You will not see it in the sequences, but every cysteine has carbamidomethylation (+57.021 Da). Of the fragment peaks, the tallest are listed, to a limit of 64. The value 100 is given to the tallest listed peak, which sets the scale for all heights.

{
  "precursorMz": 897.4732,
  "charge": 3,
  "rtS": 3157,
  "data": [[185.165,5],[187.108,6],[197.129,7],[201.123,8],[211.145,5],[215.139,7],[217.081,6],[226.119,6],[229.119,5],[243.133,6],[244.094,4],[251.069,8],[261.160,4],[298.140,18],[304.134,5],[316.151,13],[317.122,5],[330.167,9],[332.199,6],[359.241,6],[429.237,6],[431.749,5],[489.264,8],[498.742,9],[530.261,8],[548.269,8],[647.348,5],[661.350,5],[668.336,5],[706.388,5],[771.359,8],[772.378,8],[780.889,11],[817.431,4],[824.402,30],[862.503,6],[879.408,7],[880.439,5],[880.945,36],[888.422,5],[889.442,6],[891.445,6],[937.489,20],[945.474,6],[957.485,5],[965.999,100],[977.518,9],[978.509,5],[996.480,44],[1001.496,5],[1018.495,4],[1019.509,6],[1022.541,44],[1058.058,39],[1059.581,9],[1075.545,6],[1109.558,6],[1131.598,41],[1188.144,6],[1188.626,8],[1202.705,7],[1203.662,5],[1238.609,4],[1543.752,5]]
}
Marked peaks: 965.999 is y17++, 1022.541 is y18++, 1131.598 is y20++, 1058.058 is y19++, 880.945 is y15++, 824.402 is y14++, 937.489 is y16++, 298.140 is b3-H2O, 316.151 is b3, 780.889 is y13++, 977.518 is y8, 330.167 is internal SEI, 201.123 is internal LS, 772.378 is y13-NH3++, 489.264 is y8++, 215.139 is internal EI-CO, 359.241 is y3, 243.133 is internal EI, 429.237 is b4, 217.081 is internal SE, 1188.144 is y21++, 187.108 is b2, 332.199 is internal IFA, 1543.752 is y13-NH3, 957.485 is y17-NH3++, 229.119 is internal LD, 431.749 is y7++, 706.388 is y6, 261.160 is internal IF
Peptide call: VSEIFALGILSPEELDDRAFEALR (near certain)
Bonds covered: 14 of 23; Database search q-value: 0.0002; Measured neutral mass: 2689.398 Da; Residues the ladder does not order: V1-S2, P12-D16, A19-E21, A22-R24

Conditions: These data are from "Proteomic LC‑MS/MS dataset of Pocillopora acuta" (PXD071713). Sample from Pocillopora acuta. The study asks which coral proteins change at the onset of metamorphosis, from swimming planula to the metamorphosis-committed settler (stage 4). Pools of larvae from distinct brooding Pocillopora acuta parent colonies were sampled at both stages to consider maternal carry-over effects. Proteolysis: trypsin. Spectra were recorded on Q Exactive HF using HCD fragmentation.